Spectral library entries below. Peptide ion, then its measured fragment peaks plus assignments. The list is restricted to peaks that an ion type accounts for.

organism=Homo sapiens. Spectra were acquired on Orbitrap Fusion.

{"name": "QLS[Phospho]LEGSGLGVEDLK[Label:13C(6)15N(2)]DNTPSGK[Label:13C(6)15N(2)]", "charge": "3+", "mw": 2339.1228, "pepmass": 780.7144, "mz_array": [137.115, 212.147, 214.154, 224.138, 225.122, 242.149, 311.170, 392.121, 396.232, 488.275, 497.280, 610.310, 611.321, 688.352, 726.349, 773.405, 774.710, 816.922, 836.425, 845.432, 862.457, 900.946, 909.952, 975.538, 1001.005, 1090.565, 1219.608, 1375.696], "intensity_array": [214, 203, 541, 140, 204, 155, 192, 176, 794, 191, 128, 192, 277, 374, 420, 280, 215, 203, 178, 999, 421, 269, 530, 304, 231, 310, 524, 320], "annotation": ["y1-H2O", "y2", "a2", "b2-H2O", "b2-NH3", "b2", "b3-H3PO4", "b3-NH3", "y4", "y9++", "y5", "y11++", "y6", "y13++", "y7", "y15++", "p-H2O+++", "y16++", "y17-H2O++", "y17++", "y8", "y18-H2O++", "y18++", "y9", "y20-H3PO4++", "y10", "y11", "y13"]}
Estimated probability: 90%
Lower-ranked matches: QLSLEGS[Phospho]GLGVEDLK[Label:13C(6)15N(2)]DNTPSGK[Label:13C(6)15N(2)] (confidence 5%)

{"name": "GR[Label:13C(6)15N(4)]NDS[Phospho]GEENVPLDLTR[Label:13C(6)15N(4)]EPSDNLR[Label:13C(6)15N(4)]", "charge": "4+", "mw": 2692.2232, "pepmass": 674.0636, "mz_array": [185.127, 326.172, 354.650, 412.254, 419.173, 476.192, 515.943, 522.229, 525.184, 525.725, 574.713, 579.249, 610.829, 668.343, 708.293, 711.365, 724.885, 764.401, 773.411, 806.270, 822.939, 837.334, 879.968, 935.317, 951.382, 1049.357, 1148.426], "intensity_array": [42, 32, 42, 83, 26, 30, 106, 35, 21, 36, 38, 23, 120, 175, 72, 37, 145, 50, 999, 61, 33, 31, 44, 38, 105, 131, 27], "annotation": ["y1", "int PLD", "b7-H3PO4++", "y3", "b8-H3PO4++", "b9-H3PO4++", "y13+++", "b5-H3PO4", "b9++", "b10-H3PO4++", "b10++", "b6-H3PO4", "y10++", "y11++", "b7-H3PO4", "y6", "y12++", "y13-H2O++", "y13++", "b7", "y14++", "b8-H3PO4", "y15++", "b8", "b9-H3PO4", "b9", "b10"]}
Estimated probability: 99%